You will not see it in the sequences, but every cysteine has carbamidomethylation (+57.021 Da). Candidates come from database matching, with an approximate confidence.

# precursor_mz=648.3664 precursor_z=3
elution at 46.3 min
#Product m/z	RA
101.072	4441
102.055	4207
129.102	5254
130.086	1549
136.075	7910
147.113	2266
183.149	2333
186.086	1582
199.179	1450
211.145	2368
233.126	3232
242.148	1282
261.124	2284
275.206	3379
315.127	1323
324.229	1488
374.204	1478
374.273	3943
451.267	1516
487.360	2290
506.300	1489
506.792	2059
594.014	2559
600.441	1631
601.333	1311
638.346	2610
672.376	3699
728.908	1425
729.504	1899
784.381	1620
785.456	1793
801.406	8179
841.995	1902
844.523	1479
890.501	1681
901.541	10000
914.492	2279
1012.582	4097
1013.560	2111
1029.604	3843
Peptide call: YPLLNAEIQGDELIVKK [99%]
Modified residues: none
Molecular formula: C89H147N21O27
Precursor mass error: -0.1 ppm
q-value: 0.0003
Taxon: Bacillus subtilis
Neutral mass: 1942.077 Da
Annotated peaks: 101.072 (imm Q) | 102.055 (imm E) | 129.102 (y1-H2O) | 130.086 (y1-NH3) | 136.075 (imm Y) | 147.113 (y1) | 183.149 (internal PL-CO) | 186.086 (internal NA) | 211.145 (internal PL) | 233.126 (a2) | 242.148 (internal IQ) | 261.124 (b2) | 275.206 (y2) | 315.127 (internal NAE) | 324.229 (internal PLL) | 374.204 (b3) | 374.273 (y3) | 451.267 (y8++) | 487.360 (y4) | 506.300 (y9-H2O++) | 506.792 (y9-NH3++) | 594.014 (y16+++) | 600.441 (y5) | 601.333 (b5) | 638.346 (internal PLLNAE) | 672.376 (b6) | 728.908 (y13++) | 784.381 (b7-NH3) | 785.456 (y14++) | 801.406 (b7) | 841.995 (y15++) | 844.523 (y7) | 890.501 (y16++) | 901.541 (y8) | 914.492 (b8) | 1012.582 (y9-NH3) | 1029.604 (y9)

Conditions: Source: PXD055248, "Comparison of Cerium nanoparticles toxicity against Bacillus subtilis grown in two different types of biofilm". Sample source (organism): Bacillus subtilis. The proteins had been digested by trypsin. Mass spectrometer: Q Exactive.